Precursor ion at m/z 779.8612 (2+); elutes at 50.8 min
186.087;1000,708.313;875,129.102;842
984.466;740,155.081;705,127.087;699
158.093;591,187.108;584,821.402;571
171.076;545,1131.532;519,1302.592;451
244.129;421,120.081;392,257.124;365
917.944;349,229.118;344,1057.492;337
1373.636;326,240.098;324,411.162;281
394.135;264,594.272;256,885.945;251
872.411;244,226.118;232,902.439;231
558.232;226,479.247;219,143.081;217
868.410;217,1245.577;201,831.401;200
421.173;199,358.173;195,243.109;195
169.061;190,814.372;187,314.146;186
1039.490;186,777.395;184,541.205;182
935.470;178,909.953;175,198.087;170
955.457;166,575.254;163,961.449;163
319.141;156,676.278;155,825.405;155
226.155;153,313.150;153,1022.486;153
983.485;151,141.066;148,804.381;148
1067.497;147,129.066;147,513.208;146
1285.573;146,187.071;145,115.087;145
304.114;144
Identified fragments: AA-CO internal 115.087, imm(F) 120.081, AG internal 129.066, AA internal 143.081, a2 158.093, b2-NH3 169.061, b2 186.087, b3-NH3 240.098, AGN internal 243.109, DK internal 244.129, b3 257.124, b4 314.146, GNF internal 319.141, NDK internal 358.173, b5-NH3 411.162, y5 479.247, b6-NH3 558.232, b6 575.254, y6 594.272, y7 708.313, y8-NH3 804.381, y8 821.402, y9 984.466, y10 1131.532, y11 1245.577, y12-NH3 1285.573, y12 1302.592, y13 1373.636
Likeliest peptide: NAAGNFYINDKSTGS (prob. 99%)
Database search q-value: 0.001
From protein: Delta-1-pyrroline-5-carboxylate dehydrogenase, mitochondrial (ALDH4A1, P30038)
Protein positions: 499-513
Taxon: Homo sapiens
Neutral mass: 1557.708 Da
Stretches of unproven order: N1-A2, K11-S15

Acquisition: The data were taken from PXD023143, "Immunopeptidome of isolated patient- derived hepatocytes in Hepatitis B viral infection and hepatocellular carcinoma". Derived from Homo sapiens. The sample: extract: HLA-I bound peptides (immunoprecipitation). Was there a digestion step? No, the peptides were measured without protease treatment. Fragmentation: HCD; instrument: Orbitrap Fusion Lumos.